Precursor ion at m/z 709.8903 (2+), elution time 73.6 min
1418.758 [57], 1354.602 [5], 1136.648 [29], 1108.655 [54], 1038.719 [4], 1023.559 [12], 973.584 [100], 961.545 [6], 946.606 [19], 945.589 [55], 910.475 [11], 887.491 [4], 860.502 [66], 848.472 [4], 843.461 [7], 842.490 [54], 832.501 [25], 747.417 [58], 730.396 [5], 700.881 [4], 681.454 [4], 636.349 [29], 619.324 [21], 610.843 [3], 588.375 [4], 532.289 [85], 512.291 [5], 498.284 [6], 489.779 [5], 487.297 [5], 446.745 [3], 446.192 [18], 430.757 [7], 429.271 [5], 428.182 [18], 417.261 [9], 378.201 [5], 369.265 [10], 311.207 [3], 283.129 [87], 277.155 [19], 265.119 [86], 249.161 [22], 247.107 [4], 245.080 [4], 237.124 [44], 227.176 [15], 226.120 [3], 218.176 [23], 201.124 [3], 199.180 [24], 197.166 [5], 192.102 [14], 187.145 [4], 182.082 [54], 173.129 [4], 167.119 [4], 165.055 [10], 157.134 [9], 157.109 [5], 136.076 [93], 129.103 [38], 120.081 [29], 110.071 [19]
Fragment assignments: b8 973.584, imm. Y 136.076, y2 283.129, y2-18 265.119, b4 532.289, b7 860.502, b6 747.417, a8 945.589, a9 1108.655, y1 182.082, b7-18 842.490, b9 1136.648, imm. F 120.081, a7 832.501, int. LI-28 199.180, int. IY-28 249.161, b5 619.324, int. IY 277.155, y3 446.192, y3-18 428.182, int. LI 227.176, b3 417.261, b7^2 430.757, int. IYT 378.201, b6-17 730.396, b8^2 487.297, y7 887.491, precursor-18^2 700.881, b10-17^2 610.843
Suggested sequence: RFIDSKLIYTY [0.99]
Modifications: none | Formula: C68H103N15O18 | Precursor error: +3.9 ppm | Share of listed intensity explained: 73% | Bond coverage: 8 of 10 | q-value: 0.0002

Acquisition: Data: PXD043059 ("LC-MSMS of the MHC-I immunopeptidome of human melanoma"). The specimen is from Homo sapiens. Recorded for this sample: extract: MHC class I immunoprecipitated peptides. The peptides under study were measured in the absence of a protease digestion step. Note that the instrument was orbitrap.